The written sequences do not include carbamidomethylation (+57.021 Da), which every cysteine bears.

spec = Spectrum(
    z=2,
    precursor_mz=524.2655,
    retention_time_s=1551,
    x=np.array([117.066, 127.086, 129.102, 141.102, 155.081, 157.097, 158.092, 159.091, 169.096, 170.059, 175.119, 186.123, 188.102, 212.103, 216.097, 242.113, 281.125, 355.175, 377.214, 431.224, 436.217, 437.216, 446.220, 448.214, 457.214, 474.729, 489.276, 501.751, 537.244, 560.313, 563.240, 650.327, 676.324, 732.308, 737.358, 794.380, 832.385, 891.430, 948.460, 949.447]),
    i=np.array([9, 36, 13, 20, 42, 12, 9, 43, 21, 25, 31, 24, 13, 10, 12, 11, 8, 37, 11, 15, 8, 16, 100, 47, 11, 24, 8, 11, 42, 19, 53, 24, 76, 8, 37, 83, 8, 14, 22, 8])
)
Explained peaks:
127.086	int(GP-CO)
129.102	a2
155.081	int(GP)
157.097	b2
158.092	y1-NH3
175.119	y1
212.103	int(GPG)
242.113	int(PGS)
377.214	y3
437.216	y8-H2O++
446.220	y8++
474.729	y9++
537.244	y4
650.327	y5
737.358	y6
794.380	y7
891.430	y8
948.460	y9
Top candidate: VGPGSICTTR (very high)
Mods: only the fixed ones; Bonds covered: 8 of 9; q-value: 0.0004

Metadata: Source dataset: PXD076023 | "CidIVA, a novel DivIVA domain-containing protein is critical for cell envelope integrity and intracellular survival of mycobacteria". Experimental condition: organism: Mycobacterium smegmatis; material: cell lysate immunoprecipitate; treatment: anti-FLAG pull-down; time: 12 h growth. Peptides were produced with trypsin as the protease. Precursors were fragmented using HCD; instrument: orbitrap.